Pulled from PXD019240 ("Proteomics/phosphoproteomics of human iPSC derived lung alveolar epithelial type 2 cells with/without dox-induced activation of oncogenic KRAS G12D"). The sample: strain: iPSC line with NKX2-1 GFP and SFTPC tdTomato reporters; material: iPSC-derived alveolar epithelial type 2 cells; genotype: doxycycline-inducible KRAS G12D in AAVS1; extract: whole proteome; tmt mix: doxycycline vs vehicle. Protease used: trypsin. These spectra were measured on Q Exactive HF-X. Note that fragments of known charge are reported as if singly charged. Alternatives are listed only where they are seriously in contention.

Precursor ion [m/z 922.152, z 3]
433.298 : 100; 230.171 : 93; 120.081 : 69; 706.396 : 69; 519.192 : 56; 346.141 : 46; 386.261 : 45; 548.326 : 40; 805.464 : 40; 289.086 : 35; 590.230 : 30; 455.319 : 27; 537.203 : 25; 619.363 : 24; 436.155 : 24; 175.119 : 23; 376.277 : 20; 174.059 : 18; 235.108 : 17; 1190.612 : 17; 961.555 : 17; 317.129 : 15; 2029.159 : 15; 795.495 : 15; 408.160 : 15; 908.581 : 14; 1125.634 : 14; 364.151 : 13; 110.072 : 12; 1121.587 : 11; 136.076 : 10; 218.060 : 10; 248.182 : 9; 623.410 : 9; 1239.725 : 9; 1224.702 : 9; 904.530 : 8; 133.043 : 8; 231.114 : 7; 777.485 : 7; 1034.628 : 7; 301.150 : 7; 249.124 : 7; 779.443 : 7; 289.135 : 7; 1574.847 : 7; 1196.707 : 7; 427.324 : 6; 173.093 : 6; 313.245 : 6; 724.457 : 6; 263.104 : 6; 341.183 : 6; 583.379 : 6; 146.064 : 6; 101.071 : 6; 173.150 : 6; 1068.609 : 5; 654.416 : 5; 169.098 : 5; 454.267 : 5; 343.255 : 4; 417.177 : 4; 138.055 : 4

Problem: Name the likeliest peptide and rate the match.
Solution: [+42.0106]-MDFTAQPK[+229.1629]PATALC[+57.0215]GVVSADGK[+229.1629]
ID confidence: 99%

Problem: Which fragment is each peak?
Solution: Q immonium (101.071), F immonium (120.081), C(cam) immonium (133.043), a1 (146.064), internal PA (169.098), internal TA (173.093), b1 (174.059), internal C[+57.0215]G (218.060), cleaved tag (230.171), internal FT-H2O (231.114), internal DF-CO (235.108), internal FT (249.124), internal DF (263.104), b2 (289.086), internal TAQ (301.150), internal C[+57.0215]GV (317.129), internal PATA (341.183), internal DFT-H2O (346.141), internal DFT (364.151), y1 (376.277), a3 (408.160), internal PK[+229.1629]-CO (427.324), y2 (433.298), b3 (436.155), internal PATAL (454.267), internal PK[+229.1629] (455.319), b4-H2O (519.192), b4 (537.203), y3 (548.326), internal QPK[+229.1629] (583.379), b5-H2O (590.230), y4 (619.363), internal PK[+229.1629]PA (623.410), internal AQPK[+229.1629] (654.416), y5 (706.396), internal PK[+229.1629]PAT (724.457), internal PK[+229.1629]PATA (795.495), y6 (805.464), y7 (904.530), y8 (961.555), y9 (1121.587), b8 (1190.612), y14 (1574.847), y16 (2029.159)

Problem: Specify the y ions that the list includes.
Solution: y1, y2, y3, y4, y5, y6, y7, y8, y9, y14 and y16.

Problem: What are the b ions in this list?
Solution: b1, b2, b3, b4 and b8.

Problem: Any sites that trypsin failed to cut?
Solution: None present.

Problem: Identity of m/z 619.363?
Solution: You are looking at y4 at m/z 619.363, which corresponds to the last 4 residues (ADGK), charge 1+.